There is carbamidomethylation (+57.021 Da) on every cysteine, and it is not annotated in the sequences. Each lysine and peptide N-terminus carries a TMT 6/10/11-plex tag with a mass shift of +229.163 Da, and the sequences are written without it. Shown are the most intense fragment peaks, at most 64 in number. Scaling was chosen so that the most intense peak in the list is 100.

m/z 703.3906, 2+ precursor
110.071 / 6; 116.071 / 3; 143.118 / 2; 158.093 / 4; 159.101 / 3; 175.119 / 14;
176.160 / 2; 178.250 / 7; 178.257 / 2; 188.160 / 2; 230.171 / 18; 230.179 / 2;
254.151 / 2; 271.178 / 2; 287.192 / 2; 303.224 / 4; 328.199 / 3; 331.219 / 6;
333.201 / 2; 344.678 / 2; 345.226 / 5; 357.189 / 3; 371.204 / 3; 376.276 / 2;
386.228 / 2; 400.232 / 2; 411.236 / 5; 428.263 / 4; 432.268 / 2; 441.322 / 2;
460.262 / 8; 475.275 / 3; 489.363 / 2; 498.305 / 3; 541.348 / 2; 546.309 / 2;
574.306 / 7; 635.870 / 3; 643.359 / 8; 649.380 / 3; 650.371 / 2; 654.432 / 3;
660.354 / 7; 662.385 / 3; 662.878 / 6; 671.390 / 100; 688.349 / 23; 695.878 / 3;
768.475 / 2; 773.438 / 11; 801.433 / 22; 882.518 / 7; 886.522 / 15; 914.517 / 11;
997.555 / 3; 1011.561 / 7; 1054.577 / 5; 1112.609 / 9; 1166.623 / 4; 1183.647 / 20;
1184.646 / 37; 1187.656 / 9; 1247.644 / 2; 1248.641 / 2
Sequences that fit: {"TENNLIM(+15.99)GIR": 0.99}
Modified residues: oxidation on M7 | Chemical formula: C56[13C]4H105N16[15N]O19S | Calculated mass: 1404.7598 Da | Mass error: +4.9 ppm | Observed mass: 1404.767 Da | Order not shown by the fragments: G8-I9
Peak assignments:
671.39 precursor-CH4SO++
688.35 b4+
801.43 b5+
230.17 tag ion
886.52 a6+
175.12 y1+
914.52 b6+
773.44 a5+
460.26 b2+
574.31 b3+
660.35 a4+
1011.56 y9-CH4SO+
882.52 y8-CH4SO+
331.22 b1+
345.23 y3+
1054.58 b8-CH4SO+
428.26 y4-CH4SO+
303.22 a1+
158.09 y1-NH3+
654.43 y6-CH4SO+
328.20 y3-NH3+
997.56 b7-CH4SO+
271.18 y2-NH3+
768.48 y7-CH4SO+
541.35 y5-CH4SO+
546.31 a3+
432.27 a2+

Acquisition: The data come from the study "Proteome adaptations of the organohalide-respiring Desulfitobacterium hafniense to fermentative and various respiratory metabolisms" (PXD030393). The sample comes from Desulfitobacterium hafniense DCB-2. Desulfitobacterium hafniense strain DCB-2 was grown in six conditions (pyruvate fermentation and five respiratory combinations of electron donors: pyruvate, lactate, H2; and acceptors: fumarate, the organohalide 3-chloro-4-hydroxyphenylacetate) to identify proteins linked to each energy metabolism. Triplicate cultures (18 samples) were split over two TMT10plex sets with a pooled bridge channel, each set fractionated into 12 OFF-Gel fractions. Experimental condition: strain: DCB-2; material: cells; extract: OFF-Gel peptide fraction; fraction: 05. Proteins were cut into peptides with trypsin. The instrument in this experiment was Orbitrap Fusion Lumos; ions were fragmented by HCD.